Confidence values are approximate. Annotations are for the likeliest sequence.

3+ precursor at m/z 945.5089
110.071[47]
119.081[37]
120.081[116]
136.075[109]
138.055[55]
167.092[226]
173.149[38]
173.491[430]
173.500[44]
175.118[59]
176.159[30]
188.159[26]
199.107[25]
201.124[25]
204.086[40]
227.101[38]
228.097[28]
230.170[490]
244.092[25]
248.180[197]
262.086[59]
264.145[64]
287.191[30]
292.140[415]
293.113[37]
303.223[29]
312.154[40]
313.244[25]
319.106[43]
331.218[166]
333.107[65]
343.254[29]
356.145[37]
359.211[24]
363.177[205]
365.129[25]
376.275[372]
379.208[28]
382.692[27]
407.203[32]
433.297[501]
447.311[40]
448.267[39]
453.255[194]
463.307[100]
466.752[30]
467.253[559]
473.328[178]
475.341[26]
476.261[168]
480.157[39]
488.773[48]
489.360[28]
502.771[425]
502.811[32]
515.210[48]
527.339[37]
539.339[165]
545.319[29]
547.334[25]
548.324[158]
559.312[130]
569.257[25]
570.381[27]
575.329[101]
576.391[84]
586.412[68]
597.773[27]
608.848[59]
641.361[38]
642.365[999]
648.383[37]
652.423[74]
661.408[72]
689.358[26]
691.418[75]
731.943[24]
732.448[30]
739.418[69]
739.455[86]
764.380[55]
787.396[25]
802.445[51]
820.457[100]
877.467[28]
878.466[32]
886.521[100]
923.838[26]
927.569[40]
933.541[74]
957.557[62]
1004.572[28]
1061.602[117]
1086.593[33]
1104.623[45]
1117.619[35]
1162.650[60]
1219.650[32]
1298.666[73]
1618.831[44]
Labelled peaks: 376.275 [y1 +K[TMT6plex]] | 539.339 [y2 +Y] | 652.423 [y3 +L] | 739.455 [y4 +S] | 886.521 [y5 +F] | 957.557 [y6 +A] | 1104.623 [y7 +F] | 1219.650 [y8 +D] | 1618.831 [y12] | 331.218 [b1 +[TMT6plex]-T] | 527.339 [b3 +PV] | 642.365 [b4 +D] | 739.418 [b5 +P] | 467.253 [b6(2+) +H[Carbamidomethyl]] | 502.771 [b7(2+) +A] | 1117.619 [b8 +I] | 559.312 [b8(2+)] | 608.848 [b9(2+) +V] | 303.223 [a1] | 312.154 [internal-PVD] | 363.177 [internal-PH[Carbamidomethyl]A] | 379.208 [internal-H[Carbamidomethyl]AI] | 476.261 [internal-PH[Carbamidomethyl]AI] | 515.210 [internal-PSNTD] | 575.329 [internal-PH[Carbamidomethyl]AIV] | 110.071 [imm H] | 120.081 [imm F] | 136.075 [imm Y] | 230.170 [tag ion]
Match: [TMT6plex]-TPVDPH[Carbamidomethyl]AIVPSNTDFAFSLYK[TMT6plex] (90%)
Calculated monoisotopic mass: 2833.5056 Da | Mass error: -0.3 ppm | Backbone bonds with an ion: 16 of 20 | Observed mass: 2833.505 Da | Residues whose order the peaks leave open: P2-V3, P10-T13

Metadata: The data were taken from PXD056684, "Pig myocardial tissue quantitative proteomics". The sample analysed here came from Sus scrofa domesticus. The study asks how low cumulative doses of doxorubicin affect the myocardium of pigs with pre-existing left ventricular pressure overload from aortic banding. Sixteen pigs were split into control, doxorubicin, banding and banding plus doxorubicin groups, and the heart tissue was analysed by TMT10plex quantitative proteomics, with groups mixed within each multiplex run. Sample conditions: strain: Large White; material: myocardial tissue. The sample was digested using trypsin. Instrument and fragmentation method: Orbitrap Fusion, HCD.